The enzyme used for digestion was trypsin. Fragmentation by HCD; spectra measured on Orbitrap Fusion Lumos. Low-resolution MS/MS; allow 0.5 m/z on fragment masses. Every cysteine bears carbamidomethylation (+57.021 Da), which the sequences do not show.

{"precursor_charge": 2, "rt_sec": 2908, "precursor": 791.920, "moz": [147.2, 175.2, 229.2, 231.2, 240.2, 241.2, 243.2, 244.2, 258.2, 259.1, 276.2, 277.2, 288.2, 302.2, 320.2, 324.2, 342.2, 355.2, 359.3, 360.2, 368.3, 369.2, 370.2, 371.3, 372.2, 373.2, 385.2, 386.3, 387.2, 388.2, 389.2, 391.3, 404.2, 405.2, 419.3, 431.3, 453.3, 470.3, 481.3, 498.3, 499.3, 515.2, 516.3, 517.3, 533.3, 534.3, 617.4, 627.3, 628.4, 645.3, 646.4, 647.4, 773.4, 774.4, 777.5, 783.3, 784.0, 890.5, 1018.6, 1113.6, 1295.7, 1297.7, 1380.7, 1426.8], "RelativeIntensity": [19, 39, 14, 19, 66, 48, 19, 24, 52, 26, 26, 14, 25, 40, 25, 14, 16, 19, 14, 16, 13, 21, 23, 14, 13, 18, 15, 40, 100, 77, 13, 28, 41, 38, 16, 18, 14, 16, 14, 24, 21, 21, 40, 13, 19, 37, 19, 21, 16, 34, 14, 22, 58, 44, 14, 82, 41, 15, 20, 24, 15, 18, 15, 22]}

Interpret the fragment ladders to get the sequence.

Neutral mass 1581.825 Da (precursor m/z 791.920, 2+).

From the C-terminus, the y series, with water plus one proton (19.018) as its origin:
y1 175.2: +156.2 = R
y2 288.2: +113.0 = L/I
y 1113.6: +825.4 = a stretch of undetermined residues
y 1297.7: +184.1 = a mass that would fit A + L/I, or P + S
y 1426.8: +129.1 = E
Intact peptide (MH+) less the final y ion: 156.0 = R

Starting from a proton (1.007), the b series reads from the N-terminus:
b 470.3: +469.3 = a stretch of undetermined residues
b 617.4: +147.1 = F
b 777.5: +160.1 = C(+57.02)
b 890.5: +113.0 = L/I
b 1018.6: +128.1 = K/Q
b 1295.7: +277.1 = a mass that would fit N + Y
From the last b ion to the whole peptide (MH+ - H2O): 269.1 = a mass that would fit L/I + R

These singly charged ions give only part of the sequence: RE(184.1 Da)FCL(K/Q)(277.1 Da)LR. Each L may be isoleucine.

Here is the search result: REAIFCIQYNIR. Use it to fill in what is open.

Gap 184.1 -> AI (184.121)
Gap 277.1 -> YN (277.106)
Its calculated mass is 1581.809 Da, and the precursor gives 1581.825.

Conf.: probable
Peak annotations: 175.2 y1, 258.2 a2, 288.2 y2, 385.2 y3-NH3, 453.3 b4-NH3, 470.3 b4, 617.4 b5, 777.5 b6, 783.3 parent-H2O++, 890.5 b7, 1018.6 b8, 1113.6 y8, 1295.7 b10, 1297.7 y10, 1426.8 y11